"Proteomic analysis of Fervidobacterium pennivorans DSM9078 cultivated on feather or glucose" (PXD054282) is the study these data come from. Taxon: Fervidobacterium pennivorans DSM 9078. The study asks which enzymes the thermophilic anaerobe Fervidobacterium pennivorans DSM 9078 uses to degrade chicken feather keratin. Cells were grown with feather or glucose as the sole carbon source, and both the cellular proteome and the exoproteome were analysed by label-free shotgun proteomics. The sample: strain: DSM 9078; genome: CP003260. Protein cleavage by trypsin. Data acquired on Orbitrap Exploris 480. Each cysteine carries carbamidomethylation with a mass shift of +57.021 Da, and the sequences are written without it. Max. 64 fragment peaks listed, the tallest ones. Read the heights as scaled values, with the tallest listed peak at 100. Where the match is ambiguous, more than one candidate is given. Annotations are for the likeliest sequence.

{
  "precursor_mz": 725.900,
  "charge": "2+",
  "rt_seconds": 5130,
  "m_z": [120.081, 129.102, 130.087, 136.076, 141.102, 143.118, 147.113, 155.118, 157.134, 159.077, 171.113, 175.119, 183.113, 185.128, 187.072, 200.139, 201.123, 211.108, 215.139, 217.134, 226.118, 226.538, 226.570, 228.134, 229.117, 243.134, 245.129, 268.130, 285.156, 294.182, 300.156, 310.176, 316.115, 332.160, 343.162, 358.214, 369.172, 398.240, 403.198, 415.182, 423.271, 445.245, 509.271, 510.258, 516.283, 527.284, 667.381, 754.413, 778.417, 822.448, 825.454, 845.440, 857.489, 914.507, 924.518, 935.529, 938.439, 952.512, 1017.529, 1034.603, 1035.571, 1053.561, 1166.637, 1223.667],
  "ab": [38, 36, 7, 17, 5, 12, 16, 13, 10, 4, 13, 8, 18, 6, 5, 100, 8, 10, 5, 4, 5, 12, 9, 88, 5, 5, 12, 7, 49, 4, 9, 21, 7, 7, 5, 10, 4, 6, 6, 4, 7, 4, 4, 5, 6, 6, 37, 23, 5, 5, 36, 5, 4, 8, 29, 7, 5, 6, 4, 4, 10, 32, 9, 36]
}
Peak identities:
a2 200.139
b2 228.134
b3 285.156
imm F 120.081
y5 667.381
y11 1223.667
y1-H2O 129.102
y7 825.454
y9 1053.561
y8 924.518
y6 754.413
y2 310.176
imm Y 136.076
y1 147.113
internal LG 171.113
internal PF 245.129
internal LG-CO 143.118
b2-NH3 211.108
internal PFI 358.214
y10 1166.637
internal GLE 300.156
internal EV-CO 201.123
internal SPF 332.160
y1-NH3 130.087
b3-NH3 268.130
b4 398.240
internal ASPF 403.198
b5 527.284
internal LE 243.134
internal LE-CO 215.139
internal EV 229.117
b5-NH3 510.258
internal PF-CO 217.134
internal AS 159.077
b5-H2O 509.271
internal SPFI 445.245
Proposed peptide: NLGLEVASPFIYK [almost certain, 99%]
PTMs: none; Calculated monoisotopic mass: 1449.7868 Da; Cleavages seen: 9 of 12; Protein match: protein-glutamate O-methyltransferase (Ferpe_1382, H9UD63); Protein's organism: Fervidobacterium pennivorans